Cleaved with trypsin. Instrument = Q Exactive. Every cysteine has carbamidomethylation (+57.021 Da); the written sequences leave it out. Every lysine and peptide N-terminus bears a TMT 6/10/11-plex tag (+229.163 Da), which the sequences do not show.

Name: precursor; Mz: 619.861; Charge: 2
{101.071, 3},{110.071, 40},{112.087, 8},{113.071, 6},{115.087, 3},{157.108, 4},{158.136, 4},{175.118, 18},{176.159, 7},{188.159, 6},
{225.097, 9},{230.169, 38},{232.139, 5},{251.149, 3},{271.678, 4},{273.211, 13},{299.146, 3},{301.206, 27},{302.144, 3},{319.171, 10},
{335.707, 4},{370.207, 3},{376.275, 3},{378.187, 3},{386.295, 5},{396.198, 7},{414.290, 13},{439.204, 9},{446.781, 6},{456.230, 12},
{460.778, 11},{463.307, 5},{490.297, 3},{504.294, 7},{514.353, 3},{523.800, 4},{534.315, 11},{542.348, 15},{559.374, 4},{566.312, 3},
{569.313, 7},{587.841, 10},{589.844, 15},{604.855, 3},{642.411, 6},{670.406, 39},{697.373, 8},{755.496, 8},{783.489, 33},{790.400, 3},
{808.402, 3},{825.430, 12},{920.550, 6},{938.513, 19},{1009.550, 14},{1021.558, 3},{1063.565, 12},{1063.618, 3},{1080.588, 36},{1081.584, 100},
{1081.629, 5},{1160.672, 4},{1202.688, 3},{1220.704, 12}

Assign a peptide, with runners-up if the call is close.
ALQQIHSGR (confidence 0.99)

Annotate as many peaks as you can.
y1 175.118 | y2 232.139 | y3 319.171 | y4 456.230 | y5 569.313 | y6 697.373 | y7 825.430 | y8 938.513 | b1 301.206 | b2 414.290 | b3 542.348 | b4 670.406 | b5 783.489 | b6 920.550 | b6++ 460.778 | b7++ 504.294 | y1-H2O 157.108 | y3-NH3 302.144 | y4-NH3 439.204 | y7-NH3 808.402 | b8-H2O++ 523.800 | a1 273.211 | a2 386.295 | a3 514.353 | a4 642.411 | a5 755.496 | internal HS 225.097 | internal IH 251.149 | internal LQQ 370.207 | imm. Q 101.071 | imm. H 110.071 | imm. R-NH3 112.087 | intact tag 230.169

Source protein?
Ig-like domain-containing protein (NEMVEDRAFT_v1g2183, A7T5G7), residues 123 to 131.

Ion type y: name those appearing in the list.
y1, y2, y3, y4, y5, y6, y7 and y8.

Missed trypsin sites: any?
No missed sites.